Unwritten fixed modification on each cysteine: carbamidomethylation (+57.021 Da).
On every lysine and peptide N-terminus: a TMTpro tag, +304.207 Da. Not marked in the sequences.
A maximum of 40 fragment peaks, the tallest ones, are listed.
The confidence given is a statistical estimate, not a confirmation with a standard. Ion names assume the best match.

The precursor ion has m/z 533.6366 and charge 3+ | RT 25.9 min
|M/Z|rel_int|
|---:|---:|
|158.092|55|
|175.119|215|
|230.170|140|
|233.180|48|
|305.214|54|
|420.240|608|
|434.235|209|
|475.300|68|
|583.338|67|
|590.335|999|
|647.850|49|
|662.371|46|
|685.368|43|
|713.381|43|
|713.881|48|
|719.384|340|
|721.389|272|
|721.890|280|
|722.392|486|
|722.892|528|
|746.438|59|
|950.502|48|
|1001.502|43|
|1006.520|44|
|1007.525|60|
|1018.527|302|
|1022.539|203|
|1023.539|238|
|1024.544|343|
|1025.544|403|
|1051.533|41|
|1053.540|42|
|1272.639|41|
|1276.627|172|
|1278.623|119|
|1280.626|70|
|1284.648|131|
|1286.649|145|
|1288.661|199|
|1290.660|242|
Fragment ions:
y1 +R	175.12
y4 +TGT	434.24
y8^2	590.34
b1 +D	420.24
b3^2 +PK	475.30
b5^2 +SE	583.34
b7^2 +TG	662.37
y1-NH3	158.09
int(PKSE)	746.44
intact tag	305.21
First choice: DPKSETGTR (prob. 99%)
Theoretical neutral mass: 1597.8921 Da | Explained intensity: 32% | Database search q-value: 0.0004 | Source protein: Collagen alpha-2(VI) chain (COL6A2, P12110) | Observed mass: 1597.888 Da | Order not fixed by the main ion series: P2-K3, S4-E5, T6-G7

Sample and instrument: The sample analysed here came from Homo sapiens. The digesting enzyme was trypsin. Instrument and fragmentation method: Orbitrap Exploris 480, HCD.